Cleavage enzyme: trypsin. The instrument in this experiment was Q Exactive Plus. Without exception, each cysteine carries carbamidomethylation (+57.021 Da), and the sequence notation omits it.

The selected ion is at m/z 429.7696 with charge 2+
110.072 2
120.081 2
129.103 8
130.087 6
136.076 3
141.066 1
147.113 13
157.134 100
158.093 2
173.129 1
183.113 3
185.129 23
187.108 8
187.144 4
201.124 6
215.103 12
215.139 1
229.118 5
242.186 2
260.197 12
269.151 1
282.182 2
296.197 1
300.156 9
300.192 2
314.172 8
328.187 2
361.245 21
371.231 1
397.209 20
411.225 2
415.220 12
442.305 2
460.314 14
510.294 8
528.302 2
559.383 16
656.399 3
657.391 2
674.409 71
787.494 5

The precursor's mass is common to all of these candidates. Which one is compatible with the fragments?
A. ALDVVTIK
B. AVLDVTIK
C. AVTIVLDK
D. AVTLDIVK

ALDVVTIK, labeled A.

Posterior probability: 99%
Labelled peaks:
- 129.103: y1-H2O+
- 130.087: y1-NH3+
- 147.113: y1+
- 157.134: a2+
- 173.129: internal VT-CO
- 183.113: internal VT-H2O
- 185.129: b2+
- 187.108: internal DV-CO
- 187.144: internal TI-CO
- 201.124: internal VT
- 215.103: internal DV
- 215.139: internal TI
- 229.118: internal LD
- 242.186: y2-H2O+
- 260.197: y2+
- 282.182: internal VVT-H2O
- 300.156: b3+
- 300.192: internal VVT
- 314.172: internal DVV
- 328.187: internal LDV
- 361.245: y3+
- 415.220: internal DVVT
- 442.305: y4-H2O+
- 460.314: y4+
- 559.383: y5+
- 656.399: y6-H2O+
- 674.409: y6+
- 787.494: y7+